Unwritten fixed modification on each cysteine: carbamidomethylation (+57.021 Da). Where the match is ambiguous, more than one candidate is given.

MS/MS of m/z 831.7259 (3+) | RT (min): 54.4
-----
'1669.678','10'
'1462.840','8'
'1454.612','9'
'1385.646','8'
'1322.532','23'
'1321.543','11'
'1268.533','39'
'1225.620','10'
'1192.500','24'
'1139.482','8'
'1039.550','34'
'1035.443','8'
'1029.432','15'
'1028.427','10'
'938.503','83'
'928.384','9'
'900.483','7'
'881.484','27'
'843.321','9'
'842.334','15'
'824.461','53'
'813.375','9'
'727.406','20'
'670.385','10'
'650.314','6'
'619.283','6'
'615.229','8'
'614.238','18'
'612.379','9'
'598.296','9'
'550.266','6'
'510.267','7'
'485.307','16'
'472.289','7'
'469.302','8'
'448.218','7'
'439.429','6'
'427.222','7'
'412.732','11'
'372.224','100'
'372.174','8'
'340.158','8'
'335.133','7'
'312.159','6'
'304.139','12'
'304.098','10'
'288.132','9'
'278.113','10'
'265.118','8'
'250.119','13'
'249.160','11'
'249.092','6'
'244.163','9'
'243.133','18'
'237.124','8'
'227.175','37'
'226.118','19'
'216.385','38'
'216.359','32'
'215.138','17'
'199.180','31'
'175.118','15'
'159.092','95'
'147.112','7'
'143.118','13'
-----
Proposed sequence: CSATGHPMPSLEWTGGPGGQLPQK
Confidence: 99%
Modifications: only the fixed ones
Elemental formula: C107H165N31O34S2
Monoisotopic mass: 2492.1577 Da
Precursor error: -0.7 ppm
Intensity explained: 55%
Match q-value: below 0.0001
Source protein: Basement membrane-specific heparan sulfate proteoglycan core protein (HSPG2, A0AAA9TDR0)
Protein positions: 1889-1912
Taxon: Bos taurus
Observed mass: 2492.156 Da
Stretches of unproven order: C1-H6, P7-M8, P9-L11, G19-Q20, P22-Q23
Annotated peaks:
y1: 147.112
imm. W: 159.092
internal LE-CO: 215.138
internal PQ: 226.118
internal LE: 243.133
internal WT: 288.132
internal PGGQ: 340.158
y3: 372.224
y8++: 412.732
y4: 485.307
b6: 614.238
y6: 670.385
y7: 727.406
y8: 824.461
b8: 842.334
y9: 881.484
y10: 938.503
y11: 1039.550
b11: 1139.482
y12: 1225.620
b12: 1268.533
b13: 1454.612

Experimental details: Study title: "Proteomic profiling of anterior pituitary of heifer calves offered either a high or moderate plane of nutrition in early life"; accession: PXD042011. This sample is of Bos taurus origin. Sample details: material: anterior pituitary; time: 21 weeks of age. The sample was digested using trypsin. Measured on Q Exactive HF (HCD).